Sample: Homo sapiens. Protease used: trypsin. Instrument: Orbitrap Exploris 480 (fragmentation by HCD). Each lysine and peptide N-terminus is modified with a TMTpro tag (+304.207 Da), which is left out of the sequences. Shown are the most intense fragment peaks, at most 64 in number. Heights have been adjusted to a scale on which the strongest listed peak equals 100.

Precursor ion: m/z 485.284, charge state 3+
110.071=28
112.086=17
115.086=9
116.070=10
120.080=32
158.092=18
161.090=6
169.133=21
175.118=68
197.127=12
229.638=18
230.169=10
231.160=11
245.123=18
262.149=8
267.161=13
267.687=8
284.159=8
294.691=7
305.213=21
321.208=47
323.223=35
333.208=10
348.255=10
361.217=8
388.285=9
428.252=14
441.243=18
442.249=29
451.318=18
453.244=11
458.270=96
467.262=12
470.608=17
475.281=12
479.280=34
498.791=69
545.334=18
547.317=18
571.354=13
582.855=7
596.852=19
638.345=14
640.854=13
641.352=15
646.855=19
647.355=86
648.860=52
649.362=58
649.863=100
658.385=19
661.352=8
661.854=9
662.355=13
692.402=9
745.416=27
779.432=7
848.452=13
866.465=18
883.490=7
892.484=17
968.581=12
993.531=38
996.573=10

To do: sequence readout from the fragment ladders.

The 3+ precursor at m/z 485.284 corresponds to a neutral mass of 1452.830 Da.

y ladder, read from the C-terminal end, beginning with water plus a proton (19.018):
y1 175.118: +156.100 = R
y2 262.149: +87.031 = S
y3 361.217: +99.068 = V
y4 458.270: +97.053 = P
y5 571.354: +113.084 = L/I
y6 658.385: +87.031 = S
y7 745.416: +87.031 = S
y8 892.484: +147.068 = F
y9 993.531: +101.047 = T
Gap between the last y ion and the whole peptide (MH+): 460.31 = R with the terminal +304.21

The b-ion series, read from the N-terminus, with a start of 1.007 (one proton):
b(n) 883.490: +882.483 = an open gap
b(n) 996.573: +113.083 = L/I

The matched peptide reads RTFSSIPVSR and has a calculated mass of 1452.837 Da. The ladders do not distinguish L from I.

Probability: 0.99
Labelled peaks:
175.118  y1
262.149  y2
361.217  y3
458.270  y4
229.638  y4++
571.354  y5
658.385  y6
745.416  y7
892.484  y8
993.531  y9
231.160  b1++
883.490  b5
442.249  b5++
996.573  b6
498.791  b6++
547.317  b7++
596.852  b8++
158.092  y1-NH3
245.123  y2-NH3
441.243  y4-NH3
641.352  y6-NH3
545.334  b2-NH3
692.402  b3-NH3
779.432  b4-NH3
866.465  b5-NH3
968.581  a6
479.280  prec-H2O+++
169.133  int(PV-CO)
197.127  int(PV)
284.159  int(PVS)
112.086  R-NH3 immonium
120.080  F immonium
305.213  intact tag